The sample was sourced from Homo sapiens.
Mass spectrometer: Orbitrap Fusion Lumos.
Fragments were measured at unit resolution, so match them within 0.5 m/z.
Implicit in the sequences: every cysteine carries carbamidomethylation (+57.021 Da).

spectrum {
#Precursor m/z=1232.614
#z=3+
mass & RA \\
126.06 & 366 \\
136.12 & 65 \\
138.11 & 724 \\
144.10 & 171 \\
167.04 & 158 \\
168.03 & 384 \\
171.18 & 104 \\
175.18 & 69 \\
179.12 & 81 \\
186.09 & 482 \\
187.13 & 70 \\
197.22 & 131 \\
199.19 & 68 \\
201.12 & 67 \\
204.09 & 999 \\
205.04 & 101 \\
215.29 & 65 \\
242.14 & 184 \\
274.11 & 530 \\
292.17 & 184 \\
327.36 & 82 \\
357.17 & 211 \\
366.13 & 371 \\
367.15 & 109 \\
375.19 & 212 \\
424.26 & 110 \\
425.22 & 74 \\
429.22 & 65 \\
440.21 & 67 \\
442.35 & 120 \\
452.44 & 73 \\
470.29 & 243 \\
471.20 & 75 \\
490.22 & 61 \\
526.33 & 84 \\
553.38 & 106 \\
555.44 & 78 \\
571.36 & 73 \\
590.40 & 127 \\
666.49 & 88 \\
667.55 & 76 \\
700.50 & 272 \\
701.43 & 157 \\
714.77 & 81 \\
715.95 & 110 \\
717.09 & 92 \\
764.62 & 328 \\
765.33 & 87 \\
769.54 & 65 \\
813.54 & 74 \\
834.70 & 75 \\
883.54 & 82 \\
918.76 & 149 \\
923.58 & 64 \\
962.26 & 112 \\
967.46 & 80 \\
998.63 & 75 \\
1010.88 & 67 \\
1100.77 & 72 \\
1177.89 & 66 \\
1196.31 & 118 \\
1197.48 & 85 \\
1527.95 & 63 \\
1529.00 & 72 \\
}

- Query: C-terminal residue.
  Arginine, written R.

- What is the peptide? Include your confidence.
  IGALDLTTSSSPTTTTQSPAAS(ph)PPPHTGQIPLDLSR, very likely

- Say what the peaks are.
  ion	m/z
y14(2+)	764.62
y6	700.50
b5	470.29
y3	375.19
y3-H2O	357.17
b3	242.14
b6(2+)	292.17
y6 isotope	701.43
a5	442.35
y19-H3PO4(2+)	962.26
y13(2+)	715.95
b2	171.18
b7-H2O	666.49
y16(2+)	883.54
y18(2+)	967.46
a6	555.44
y9	998.63
y16-H3PO4(2+)	834.70
b5 isotope	471.20
y7	813.54
y14 isotope	1529.00
y1	175.18
y19(2+)	1010.88
y23-H3PO4(2+)	1177.89
y8-H2O	923.58
y14	1527.95
y4	490.22

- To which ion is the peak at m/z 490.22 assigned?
  The peak at m/z 490.22 is assigned to y4, which represents the last 4 residues (DLSR), charge 1+.

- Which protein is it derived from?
  Ras-specific guanine nucleotide-releasing factor 2 (RASGRF2, O14827), residues 755 to 790.